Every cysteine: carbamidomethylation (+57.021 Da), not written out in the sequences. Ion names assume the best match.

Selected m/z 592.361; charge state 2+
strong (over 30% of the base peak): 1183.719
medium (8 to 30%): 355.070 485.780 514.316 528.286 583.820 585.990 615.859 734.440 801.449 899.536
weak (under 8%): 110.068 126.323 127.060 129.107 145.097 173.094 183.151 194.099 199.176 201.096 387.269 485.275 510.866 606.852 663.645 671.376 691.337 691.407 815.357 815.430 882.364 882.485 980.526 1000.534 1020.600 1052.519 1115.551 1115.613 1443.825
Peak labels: 387.27 is y3, 899.54 is y8, 514.32 is y9 2+, 528.29 is b5, 1183.72 is parent
Sequence: VGKNEVAVVLR
Confidence in the match: probable
Close rivals: n/a
Elemental formula: C52H94N16O15
Cleavages seen: 4 of 10
Neutral mass: 1182.707 Da

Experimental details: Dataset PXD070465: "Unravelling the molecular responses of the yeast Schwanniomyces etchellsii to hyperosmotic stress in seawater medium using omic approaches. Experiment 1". Recorded for this sample: organism: Schwanniomyces etchellsii; strain: CECT 11406; material: yeast cells. For digestion, trypsin was used. Spectra from TripleTOF 6600+.